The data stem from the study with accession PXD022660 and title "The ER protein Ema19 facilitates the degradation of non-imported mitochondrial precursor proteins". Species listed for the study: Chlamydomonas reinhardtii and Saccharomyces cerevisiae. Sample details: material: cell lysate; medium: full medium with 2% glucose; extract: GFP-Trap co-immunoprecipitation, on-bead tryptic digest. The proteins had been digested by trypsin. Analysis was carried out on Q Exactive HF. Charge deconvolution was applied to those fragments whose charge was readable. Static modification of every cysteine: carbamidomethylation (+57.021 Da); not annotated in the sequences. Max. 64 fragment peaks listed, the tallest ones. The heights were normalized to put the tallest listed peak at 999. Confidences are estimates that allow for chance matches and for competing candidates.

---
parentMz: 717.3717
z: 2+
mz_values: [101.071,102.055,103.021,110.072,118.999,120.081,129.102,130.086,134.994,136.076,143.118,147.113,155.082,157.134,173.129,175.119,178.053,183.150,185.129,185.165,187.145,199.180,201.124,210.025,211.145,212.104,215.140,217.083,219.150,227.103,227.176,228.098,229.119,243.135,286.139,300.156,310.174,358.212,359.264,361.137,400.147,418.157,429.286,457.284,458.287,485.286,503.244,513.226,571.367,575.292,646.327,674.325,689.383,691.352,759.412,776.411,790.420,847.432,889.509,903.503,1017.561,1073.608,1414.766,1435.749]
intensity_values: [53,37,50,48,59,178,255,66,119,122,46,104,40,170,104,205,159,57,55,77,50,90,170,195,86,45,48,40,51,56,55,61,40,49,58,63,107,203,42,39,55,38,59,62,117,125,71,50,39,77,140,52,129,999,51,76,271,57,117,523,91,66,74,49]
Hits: {"SSADGILVPGGFGTR": "90%"}
Theoretical neutral mass: 1432.7310 Da
Precursor mass error: -1.5 ppm
Bonds covered: 6 of 14
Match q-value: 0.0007
Species: Saccharomyces cerevisiae
Observed mass: 1432.729 Da
Cleavage: one end was not made by the enzyme
Order not shown by the fragments: S1-D4, P9-T14
Identified fragments: Imm-F (120.081); y1 (175.119); PGG internal (212.104); b3-H2O (228.098); DGI internal (286.139); b4 (361.137); b5-H2O (400.147); b5 (418.157); b6-H2O (513.226); y7-NH3 (674.325); y7 (691.352); y8 (790.420); y9 (903.503); y11 (1073.608)